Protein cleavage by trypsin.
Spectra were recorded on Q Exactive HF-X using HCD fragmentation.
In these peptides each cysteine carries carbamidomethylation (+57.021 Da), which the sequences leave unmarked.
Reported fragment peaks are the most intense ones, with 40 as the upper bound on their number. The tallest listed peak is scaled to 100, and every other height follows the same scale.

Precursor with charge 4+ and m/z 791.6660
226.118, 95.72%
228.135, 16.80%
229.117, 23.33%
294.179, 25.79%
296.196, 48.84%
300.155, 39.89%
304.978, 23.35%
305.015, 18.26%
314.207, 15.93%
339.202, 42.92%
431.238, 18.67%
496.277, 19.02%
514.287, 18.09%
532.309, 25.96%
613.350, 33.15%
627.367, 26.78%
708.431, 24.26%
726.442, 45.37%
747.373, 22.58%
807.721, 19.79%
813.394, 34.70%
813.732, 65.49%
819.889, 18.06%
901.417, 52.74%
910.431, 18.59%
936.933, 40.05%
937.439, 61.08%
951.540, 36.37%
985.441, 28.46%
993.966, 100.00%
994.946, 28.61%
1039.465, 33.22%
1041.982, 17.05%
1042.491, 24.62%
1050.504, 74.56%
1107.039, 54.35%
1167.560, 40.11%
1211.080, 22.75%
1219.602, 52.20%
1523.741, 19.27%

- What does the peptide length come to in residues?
  27 amino acid residues.

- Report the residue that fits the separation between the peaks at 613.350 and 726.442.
  gap=113.092; residue=leucine or isoleucine (L/I); residue mass=113.084

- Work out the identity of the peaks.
  993.966 y16++, 226.118 internal PQ, 1050.504 y17++, 813.732 y20+++ isotope, 937.439 y15++ isotope, 1107.039 y18++, 901.417 y14++, 1219.602 y20++, 296.196 b3-H2O+, 726.442 b7+, 339.202 internal LPQ, 1167.560 y9+, 936.933 y15++, 300.155 internal VEA, 951.540 b9+, 813.394 y20+++, 1039.465 y8+, 613.350 b6+, 985.441 y16-NH3++, 294.179 y2+, 1042.491 y17-NH3++ isotope, 708.431 b7-H2O+, 229.117 internal VE, 1211.080 y20-NH3++, 747.373 y6+, 1523.741 y12+, 431.238 y3+, 910.431 y7+, 819.889 y13++, 1041.982 y17-NH3++, 228.135 internal LN, 314.207 b3+

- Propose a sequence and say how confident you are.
  VTLVEALPQILNAYDENIKEYTTNHFK (99%)

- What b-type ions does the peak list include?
  b3, b6, b7 and b9.

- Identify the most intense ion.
  At m/z 993.966 the ion is y16++, which denotes the last 16 residues (NAYDENIKEYTTNHFK), charge 2+.

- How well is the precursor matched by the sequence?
  Referenced to the computed m/z of 791.6632, the error is +3.5 ppm.

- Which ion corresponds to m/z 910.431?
  You are looking at y7+ at m/z 910.431, which corresponds to the last 7 residues (YTTNHFK), charge 1+.